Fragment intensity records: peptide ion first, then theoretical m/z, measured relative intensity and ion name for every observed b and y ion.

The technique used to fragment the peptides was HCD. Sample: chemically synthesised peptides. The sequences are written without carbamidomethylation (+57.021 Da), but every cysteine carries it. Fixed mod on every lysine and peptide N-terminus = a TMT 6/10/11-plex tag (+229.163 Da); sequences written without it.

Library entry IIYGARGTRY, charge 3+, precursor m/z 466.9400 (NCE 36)
182.081	6	y1
338.182	3	y2
343.254	67	b1
390.709	10	y7(2+)
439.230	3	y3
452.284	10	b6(2+)
456.338	100	b2
480.795	3	b7(2+)
496.251	37	y4
528.783	17	y9(2+)
531.319	10	b8(2+)
619.402	18	b3
676.423	36	b4
747.460	8	b5
780.411	7	y7
943.474	4	y8

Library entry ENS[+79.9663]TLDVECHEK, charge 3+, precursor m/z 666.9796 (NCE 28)
321.692	67	y3(2+)
359.213	15	b1
376.276	77	y1
401.708	91	y4(2+)
466.229	30	y5(2+)
473.256	7	b2
505.318	100	y2
515.763	97	y6(2+)
573.277	34	y7(2+)
629.819	5	y8(2+)
642.377	75	y3
680.342	21	y9(2+)
747.810	8	b10(2+)
763.842	13	y10(2+)
802.408	37	y4
854.386	9	b5
931.451	22	y5
969.413	46	b6
1068.481	12	b7
1197.524	17	b8

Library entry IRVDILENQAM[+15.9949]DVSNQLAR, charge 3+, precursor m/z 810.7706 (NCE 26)
175.119	21	y1
246.156	14	y2
357.229	64	b4(2+)
359.240	7	y3
413.771	7	b5(2+)
470.313	14	b6(2+)
534.834	43	b7(2+)
591.856	29	b8(2+)
601.342	14	y5
655.885	100	b9(2+)
688.374	57	y6
691.404	93	b10(2+)
764.921	36	b11(2+)
787.442	50	y7
822.435	71	b12(2+)
871.969	29	b13(2+)
902.469	50	y8
915.485	7	b14(2+)
972.507	7	b15(2+)
1036.536	7	b16(2+)
1049.504	29	y9
1068.661	14	b7
1093.078	7	b17(2+)
1120.542	29	y10
1128.596	7	b18(2+)
1182.704	7	b8
1362.643	7	y12

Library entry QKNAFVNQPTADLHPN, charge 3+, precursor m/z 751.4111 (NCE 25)
133.061	2	y1
230.114	100	y2
358.229	2	b1
367.172	12	y3
415.268	2	b3(2+)
432.714	3	y8(2+)
450.787	8	b4(2+)
480.257	30	y4
524.321	19	b5(2+)
573.855	27	b6(2+)
595.283	2	y5
630.877	20	b7(2+)
694.906	83	b8(2+)
743.433	16	b9(2+)
793.956	6	b10(2+)
829.475	4	b11(2+)
864.421	21	y8
886.988	87	b12(2+)
943.530	60	b13(2+)
992.480	1	y9
1012.060	44	b14(2+)
1106.522	4	y10
1146.703	2	b6
1205.591	1	y11
1388.805	2	b8

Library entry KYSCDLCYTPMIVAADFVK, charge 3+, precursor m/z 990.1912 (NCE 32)
376.276	37	y1
475.344	15	y2
556.794	43	b5(2+)
613.336	19	b6(2+)
622.413	36	y3
660.383	7	y10(2+)
693.352	65	b7(2+)
737.440	39	y4
774.883	48	b8(2+)
808.477	36	y5
825.407	100	b9(2+)
873.933	6	b10(2+)
879.514	58	y6
939.454	44	b11(2+)
978.582	46	y7
995.996	23	b12(2+)
1045.530	14	b13(2+)
1091.666	11	y8
1112.581	10	b5
1319.760	35	y10
1649.807	8	b9

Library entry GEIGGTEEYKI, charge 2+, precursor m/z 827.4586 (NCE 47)
287.192	39	b1
416.234	100	b2
489.360	13	y2
529.318	20	b3
586.340	18	b4
643.361	15	b5
652.423	9	y3
744.409	13	b6
781.466	3	y4
873.452	16	b7
910.508	2	y5
1002.494	13	b8